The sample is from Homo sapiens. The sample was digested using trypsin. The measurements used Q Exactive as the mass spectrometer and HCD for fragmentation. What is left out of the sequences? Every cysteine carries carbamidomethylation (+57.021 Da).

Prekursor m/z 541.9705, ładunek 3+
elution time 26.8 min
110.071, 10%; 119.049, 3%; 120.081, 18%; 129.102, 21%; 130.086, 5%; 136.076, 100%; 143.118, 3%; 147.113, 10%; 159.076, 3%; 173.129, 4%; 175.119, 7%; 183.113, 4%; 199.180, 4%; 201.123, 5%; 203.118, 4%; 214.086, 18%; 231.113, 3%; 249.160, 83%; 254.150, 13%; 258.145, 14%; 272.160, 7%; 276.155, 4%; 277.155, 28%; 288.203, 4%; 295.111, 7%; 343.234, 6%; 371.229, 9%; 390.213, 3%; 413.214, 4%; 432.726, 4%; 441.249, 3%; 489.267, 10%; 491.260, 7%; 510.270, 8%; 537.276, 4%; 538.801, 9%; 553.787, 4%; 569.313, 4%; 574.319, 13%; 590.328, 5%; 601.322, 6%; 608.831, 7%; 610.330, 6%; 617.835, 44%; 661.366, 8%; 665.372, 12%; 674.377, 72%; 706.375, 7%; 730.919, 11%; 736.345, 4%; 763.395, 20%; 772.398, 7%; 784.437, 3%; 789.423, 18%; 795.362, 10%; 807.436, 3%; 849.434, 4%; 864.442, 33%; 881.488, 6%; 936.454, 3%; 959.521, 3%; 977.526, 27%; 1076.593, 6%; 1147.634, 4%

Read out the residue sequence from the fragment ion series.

At charge 3+, a precursor m/z of 541.9705 gives a neutral mass of 1622.890 Da.

y ladder as read from the C-terminus, with water plus a proton (19.018) as the base:
y1 147.113: +128.095 = K
y2 276.155: +129.042 = E
y3 413.214: +137.059 = H
y4 569.313: +156.099 = R
y5 706.375: +137.062 = H
y6 763.395: +57.020 = G
y7 864.442: +101.047 = T
y8 977.526: +113.084 = L/I
y9 1076.593: +99.067 = V
y10 1147.634: +71.041 = A
Last y ion to MH+: 476.26 = an unresolved gap

These singly charged ions give only part of the sequence: (476.26 Da)AVLTGHRHEK. L stands for leucine or isoleucine, which have the same mass.

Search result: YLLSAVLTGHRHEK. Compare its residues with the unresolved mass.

YLLS accounts for the 476.26 gap (calc. 476.263).
Whole peptide: calculated 1622.889 Da, measured 1622.890.

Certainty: 99%
Peak identities:
ion	m/z
imm(Y)	136.076
a2	249.160
y12++	674.377
y11++	617.835
y7	864.442
b2	277.155
y8	977.526
y1-H2O	129.102
y6	763.395
y2-H2O	258.145
y10++	574.319
int. LSA-H2O	254.150
y12-H2O++	665.372
y13++	730.919
y8++	489.267
imm(H)	110.071
y1	147.113
int. LSAV	371.229
y9++	538.801
y11-H2O++	608.831
int. LSA	272.160
y5	706.375
y9	1076.593
y1-NH3	130.086
int. LS	201.123
y4	569.313
int. LS-CO	173.129
y3	413.214
int. LS-H2O	183.113
y7++	432.726
y2	276.155
y10	1147.634
y8-H2O	959.521
int. SA	159.076